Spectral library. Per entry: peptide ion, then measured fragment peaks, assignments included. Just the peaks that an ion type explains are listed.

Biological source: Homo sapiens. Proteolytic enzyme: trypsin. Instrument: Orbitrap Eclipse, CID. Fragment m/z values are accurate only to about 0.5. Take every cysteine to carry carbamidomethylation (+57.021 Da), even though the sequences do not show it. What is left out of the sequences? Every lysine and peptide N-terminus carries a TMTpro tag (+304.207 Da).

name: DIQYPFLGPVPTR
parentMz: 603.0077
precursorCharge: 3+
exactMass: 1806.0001
mz_array: [285.4, 373.3, 374.3, 412.9, 420.4, 461.5, 472.5, 492.6, 533.4, 535.1, 569.5, 574.2, 591.7, 620.2, 626.5, 627.5, 661.5, 662.4, 718.4, 739.6, 806.6, 824.6, 825.6, 886.7, 983.8, 1068.8, 1181.9, 1238.9]
intensity_array: [10, 33, 6, 18, 4, 29, 2, 100, 5, 64, 60, 28, 82, 23, 87, 43, 36, 15, 30, 10, 2, 80, 49, 4, 13, 11, 2, 4]
annotation: ["y5^2+", "y3", "y3 isotope", "b4^2+", "b1", "b5^2+", "y4", "y9^2+", "b2", "b6^2+", "y5", "y10^2+", "b7^2+", "b8^2+", "y6", "y6 isotope", "b3", "b3 isotope", "b10^2+", "y7", "b4-H2O", "b4", "b4 isotope", "y8", "y9", "b6", "b7", "b8"]
Confidence: 99%

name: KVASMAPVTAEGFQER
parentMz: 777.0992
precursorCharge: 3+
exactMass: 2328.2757
mz_array: [454.4, 498.1, 554.6, 563.6, 599.1, 636.5, 637.4, 697.2, 765.6, 766.5, 836.6, 847.9, 937.7, 938.7, 1036.8, 1037.7, 1125.9, 1126.9, 1133.8, 1197.0, 1197.9, 1204.8, 1205.8, 1335.9, 1393.0, 1423.0, 1494.0, 1494.9, 1593.0]
intensity_array: [14, 19, 10, 41, 100, 17, 6, 16, 7, 2, 6, 11, 13, 9, 6, 5, 3, 2, 48, 10, 4, 11, 10, 4, 2, 5, 5, 5, 3]
annotation: ["b3^2+", "b4^2+", "b5-H2O^2+", "b5^2+", "b6^2+", "y5", "y5 isotope", "b8^2+", "y6", "y6 isotope", "y7", "b11^2+", "y8", "y8 isotope", "y9", "y9 isotope", "b5", "b5 isotope", "y10", "b6", "b6 isotope", "y11", "y11 isotope", "y12", "b8", "y13", "y14", "y14 isotope", "y15"]
Confidence: 98%

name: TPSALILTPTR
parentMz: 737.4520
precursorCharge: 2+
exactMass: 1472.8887
mz_array: [356.4, 378.5, 406.3, 457.3, 474.3, 569.4, 590.4, 728.5, 774.7, 887.8, 1000.8, 1068.8, 1069.6, 1101.8]
intensity_array: [4, 4, 38, 3, 8, 6, 4, 12, 9, 12, 5, 100, 9, 6]
annotation: ["y3-NH3", "a1", "b1", "y4-NH3", "y4", "y5-H2O", "b3", "precursor-H2O^2+", "b5", "b6", "b7", "y10", "y10 isotope", "b8"]
Confidence: 99%

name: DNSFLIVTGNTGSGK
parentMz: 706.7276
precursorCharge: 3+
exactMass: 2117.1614
mz_array: [441.4, 451.4, 454.0, 462.9, 504.6, 508.5, 509.4, 513.4, 547.5, 563.0, 595.5, 597.9, 617.4, 634.5, 652.5, 653.5, 683.5, 725.1, 734.1, 735.6, 753.6, 762.5, 768.4, 797.2, 806.1, 825.6, 834.6, 867.6, 881.6, 907.7, 924.6, 994.8, 995.7, 1025.7, 1093.9, 1095.0, 1124.8, 1194.9, 1251.9, 1252.8, 1366.0]
intensity_array: [10, 25, 9, 4, 16, 54, 2, 12, 50, 7, 28, 37, 29, 9, 67, 4, 6, 17, 100, 7, 37, 5, 8, 26, 24, 15, 4, 11, 20, 11, 14, 32, 3, 10, 33, 4, 3, 12, 8, 2, 2]
annotation: ["b5^2+", "y1", "y7-H2O^2+", "y7^2+", "y8-H2O^2+", "y2", "y2 isotope", "y8^2+", "b7^2+", "y9^2+", "y3", "b8^2+", "b9-H2O^2+", "y4-H2O", "y4", "y4 isotope", "b10^2+", "b11-H2O^2+", "b11^2+", "y5-H2O", "y5", "b12^2+", "b4", "b13-H2O^2+", "b13^2+", "b14-H2O^2+", "b14^2+", "y6", "b5", "y7-NH3", "y7", "b6", "b6 isotope", "y8", "b7", "b7 isotope", "y9", "b8", "b9", "b9 isotope", "b10"]
Confidence: 99%

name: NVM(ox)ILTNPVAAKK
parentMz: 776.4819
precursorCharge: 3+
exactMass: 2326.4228
mz_array: [419.3, 451.4, 452.4, 518.5, 611.6, 665.5, 666.5, 668.8, 719.2, 891.7, 892.9, 939.5, 954.9, 955.8, 1025.8, 1026.8, 1222.1, 1223.1]
intensity_array: [25, 87, 25, 40, 100, 61, 27, 37, 42, 27, 19, 73, 64, 26, 64, 40, 41, 35]
annotation: ["b1", "y1", "y1 isotope", "b2", "y6^2+", "b3", "b3 isotope", "y7^2+", "y8^2+", "b5", "b5 isotope", "b12^2+", "y3", "y3 isotope", "y4", "y4 isotope", "y6", "y6 isotope"]
Confidence: 99%